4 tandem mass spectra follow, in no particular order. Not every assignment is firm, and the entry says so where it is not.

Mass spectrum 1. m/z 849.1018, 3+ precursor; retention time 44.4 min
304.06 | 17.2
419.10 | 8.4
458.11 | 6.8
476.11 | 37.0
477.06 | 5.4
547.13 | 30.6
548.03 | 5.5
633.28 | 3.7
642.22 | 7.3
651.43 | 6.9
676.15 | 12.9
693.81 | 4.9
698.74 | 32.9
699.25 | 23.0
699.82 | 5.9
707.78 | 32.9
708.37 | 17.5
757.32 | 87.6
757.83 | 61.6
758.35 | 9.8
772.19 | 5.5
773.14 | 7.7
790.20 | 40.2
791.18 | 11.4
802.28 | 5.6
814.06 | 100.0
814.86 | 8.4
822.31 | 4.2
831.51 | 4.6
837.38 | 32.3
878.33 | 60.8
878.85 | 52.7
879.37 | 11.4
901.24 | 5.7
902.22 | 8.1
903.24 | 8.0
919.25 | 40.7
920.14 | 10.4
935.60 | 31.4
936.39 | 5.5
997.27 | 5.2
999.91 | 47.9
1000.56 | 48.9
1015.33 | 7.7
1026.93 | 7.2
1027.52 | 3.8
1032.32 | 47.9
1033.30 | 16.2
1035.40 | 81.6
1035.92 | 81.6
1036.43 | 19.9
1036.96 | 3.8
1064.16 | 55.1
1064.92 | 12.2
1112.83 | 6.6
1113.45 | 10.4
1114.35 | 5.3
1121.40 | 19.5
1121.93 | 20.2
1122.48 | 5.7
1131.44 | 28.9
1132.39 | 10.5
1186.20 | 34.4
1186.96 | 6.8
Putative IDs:
#1 GVKIEFDEDDGPITVADAWRALK, 90%
Ions assigned: 699.25 = y13^2+ or b13-H2O^2+; 708.37 = b13^2+; 757.32 = y14^2+; 878.85 = y16^2+; 1131.44 = b10-NH3 or y20^2+

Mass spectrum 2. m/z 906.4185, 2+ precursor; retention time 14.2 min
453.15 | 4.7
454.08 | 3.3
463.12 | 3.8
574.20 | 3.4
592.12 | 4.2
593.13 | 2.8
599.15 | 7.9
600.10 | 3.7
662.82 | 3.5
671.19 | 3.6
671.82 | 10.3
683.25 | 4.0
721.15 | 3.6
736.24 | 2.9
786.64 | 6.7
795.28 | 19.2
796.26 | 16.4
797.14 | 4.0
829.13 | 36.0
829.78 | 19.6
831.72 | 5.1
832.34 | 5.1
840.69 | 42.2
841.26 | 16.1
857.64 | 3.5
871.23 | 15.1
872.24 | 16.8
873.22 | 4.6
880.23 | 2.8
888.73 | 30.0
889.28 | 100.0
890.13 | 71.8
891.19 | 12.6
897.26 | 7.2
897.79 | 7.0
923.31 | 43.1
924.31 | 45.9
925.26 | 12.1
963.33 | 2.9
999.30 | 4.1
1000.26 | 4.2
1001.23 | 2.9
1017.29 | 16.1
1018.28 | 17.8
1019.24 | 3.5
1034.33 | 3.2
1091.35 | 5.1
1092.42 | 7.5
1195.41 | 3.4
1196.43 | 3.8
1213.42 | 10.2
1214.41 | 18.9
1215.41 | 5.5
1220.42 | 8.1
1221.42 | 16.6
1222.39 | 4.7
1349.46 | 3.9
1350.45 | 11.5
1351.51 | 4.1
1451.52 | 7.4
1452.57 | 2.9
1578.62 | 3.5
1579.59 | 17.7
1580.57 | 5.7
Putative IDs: not identified

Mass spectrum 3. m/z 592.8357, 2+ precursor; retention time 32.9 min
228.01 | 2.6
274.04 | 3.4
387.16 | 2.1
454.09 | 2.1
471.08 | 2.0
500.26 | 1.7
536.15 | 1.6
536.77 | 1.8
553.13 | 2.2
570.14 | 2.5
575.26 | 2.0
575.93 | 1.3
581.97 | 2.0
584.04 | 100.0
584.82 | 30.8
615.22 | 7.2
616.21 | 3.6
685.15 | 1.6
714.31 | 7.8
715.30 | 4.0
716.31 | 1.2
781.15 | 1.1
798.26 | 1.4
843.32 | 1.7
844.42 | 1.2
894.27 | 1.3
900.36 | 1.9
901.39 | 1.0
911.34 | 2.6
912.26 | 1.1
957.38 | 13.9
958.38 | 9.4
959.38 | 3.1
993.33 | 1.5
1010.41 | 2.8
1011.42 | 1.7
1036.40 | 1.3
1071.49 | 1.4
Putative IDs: unassigned

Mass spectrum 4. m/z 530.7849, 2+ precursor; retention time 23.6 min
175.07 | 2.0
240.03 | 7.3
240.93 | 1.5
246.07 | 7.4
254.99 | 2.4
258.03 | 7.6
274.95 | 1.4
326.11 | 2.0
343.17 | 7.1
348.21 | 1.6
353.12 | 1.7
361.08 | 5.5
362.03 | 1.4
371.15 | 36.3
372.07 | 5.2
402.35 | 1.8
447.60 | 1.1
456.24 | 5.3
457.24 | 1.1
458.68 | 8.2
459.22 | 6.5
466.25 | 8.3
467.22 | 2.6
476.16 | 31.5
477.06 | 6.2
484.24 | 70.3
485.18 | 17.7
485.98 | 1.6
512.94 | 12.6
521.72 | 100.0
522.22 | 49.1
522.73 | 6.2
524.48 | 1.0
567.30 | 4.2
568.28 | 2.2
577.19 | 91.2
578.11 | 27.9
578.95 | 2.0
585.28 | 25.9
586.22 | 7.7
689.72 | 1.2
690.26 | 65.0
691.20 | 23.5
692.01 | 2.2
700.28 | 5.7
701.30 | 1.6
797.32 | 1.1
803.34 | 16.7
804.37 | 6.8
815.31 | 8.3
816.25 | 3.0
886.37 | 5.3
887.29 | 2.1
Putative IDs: unknown

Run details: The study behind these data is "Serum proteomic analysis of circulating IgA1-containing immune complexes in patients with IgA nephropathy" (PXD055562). In terms of species, the sample is from Homo sapiens. Proteolysis was carried out with trypsin. MS instrument: LTQ Orbitrap Velos. Fragment masses are of low resolution, good to about 0.5 m/z.